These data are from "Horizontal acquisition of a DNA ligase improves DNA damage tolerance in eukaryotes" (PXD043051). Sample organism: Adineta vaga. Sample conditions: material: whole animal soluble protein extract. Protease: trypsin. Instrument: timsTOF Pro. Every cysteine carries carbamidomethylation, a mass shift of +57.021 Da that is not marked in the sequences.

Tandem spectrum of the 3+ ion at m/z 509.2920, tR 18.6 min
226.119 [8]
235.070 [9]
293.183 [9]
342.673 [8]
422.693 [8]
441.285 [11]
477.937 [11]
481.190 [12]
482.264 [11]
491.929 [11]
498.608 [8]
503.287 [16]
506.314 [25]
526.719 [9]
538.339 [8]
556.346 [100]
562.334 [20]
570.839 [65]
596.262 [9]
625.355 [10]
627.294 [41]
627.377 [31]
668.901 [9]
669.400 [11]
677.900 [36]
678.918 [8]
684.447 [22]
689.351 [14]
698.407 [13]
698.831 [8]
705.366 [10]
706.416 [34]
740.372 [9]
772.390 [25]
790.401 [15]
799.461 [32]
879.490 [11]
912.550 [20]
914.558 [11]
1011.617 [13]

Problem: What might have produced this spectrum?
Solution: NGTIEVLDKPSKPK
Conf.: 99%
Competing matches: none

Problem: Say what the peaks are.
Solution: y4-H2O+ = 441.285 | parent-H2O+++ = 503.287 | y9++ = 506.314 | y5-H2O+ = 538.339 | y5+ = 556.346 | y10++ = 570.839 | y11++ = 627.377 | y12-H2O++ = 668.901 | y12-H2O++ iso1 = 669.400 | y12++ = 677.900 | y6+ = 684.447 | y13++ = 706.416 | y7+ = 799.461 | y8+ = 912.550 | y9+ = 1011.617

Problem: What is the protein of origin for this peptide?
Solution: Uncharacterized protein (XAT740_LOCUS32199, A0A815IDG6, Adineta ricciae), residues 3767 to 3780 (shared; other genes: 1).

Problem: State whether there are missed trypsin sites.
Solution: The peptide contains none.